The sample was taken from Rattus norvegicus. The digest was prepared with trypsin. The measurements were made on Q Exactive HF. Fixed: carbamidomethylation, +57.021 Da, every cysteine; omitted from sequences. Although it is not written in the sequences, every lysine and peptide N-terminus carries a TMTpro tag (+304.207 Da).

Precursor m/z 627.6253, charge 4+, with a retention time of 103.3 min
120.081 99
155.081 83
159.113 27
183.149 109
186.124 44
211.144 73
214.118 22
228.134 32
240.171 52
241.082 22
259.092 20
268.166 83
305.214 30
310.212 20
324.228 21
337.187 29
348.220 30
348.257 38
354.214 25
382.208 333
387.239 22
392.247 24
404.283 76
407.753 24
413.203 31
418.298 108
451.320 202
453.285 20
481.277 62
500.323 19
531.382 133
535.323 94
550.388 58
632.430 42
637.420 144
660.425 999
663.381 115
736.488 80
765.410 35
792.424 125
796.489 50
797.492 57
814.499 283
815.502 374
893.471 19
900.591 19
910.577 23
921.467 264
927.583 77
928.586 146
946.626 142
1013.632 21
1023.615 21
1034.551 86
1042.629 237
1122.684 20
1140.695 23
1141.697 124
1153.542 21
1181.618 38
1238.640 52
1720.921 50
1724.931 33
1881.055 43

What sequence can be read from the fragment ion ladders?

The precursor, m/z 627.6253 with charge state 4+, has neutral mass 2506.472 Da.

y ions, from the C-terminus, starting at water plus a proton (19.018):
y1 451.320: +432.302 = K(+304.21)
y2 550.388: +99.068 = V
y3 637.420: +87.032 = S
y4 736.488: +99.068 = V
y6 946.626: +210.138 = tentatively L/I + P, order unknown
Intact peptide (MH+) less the final y ion: 1560.85 = an unresolved gap

b ladder from the N-terminus, baseline proton = 1.007:
b1 404.283: +403.276 = V with the terminal +304.21
b2 535.323: +131.040 = M
b3 663.381: +128.058 = Q
b4 792.424: +129.043 = E
b5 921.467: +129.043 = E
b6 1034.551: +113.084 = L/I
b7 1181.618: +147.067 = F
b8 1238.640: +57.022 = G

Between the cleavages of b 1238.640 and y 946.626, by the precursor mass: 323.22 = an unresolved gap

Result: VMQEELFG{323.22}{210.138}VSVK, incomplete where a mass is shown. L = Leu or Ile.

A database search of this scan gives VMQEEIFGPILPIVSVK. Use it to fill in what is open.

- PIL: calculated 323.221, observed 323.22
- PI: calculated 210.137, observed 210.138
The whole peptide comes to 2506.473 Da, against 2506.472 measured.

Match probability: 99%
Fragment ions:
921.467	b5
451.320	y1
637.420	y3
946.626	y6
792.424	b4
663.381	b3
120.081	immonium F
535.323	b2
1034.551	b6
268.166	internal GPI
736.488	y4
404.283	b1
550.388	y2
1238.640	b8
1181.618	b7
305.214	whole tag
324.228	internal PIL
310.212	y3-H2O++
893.471	a5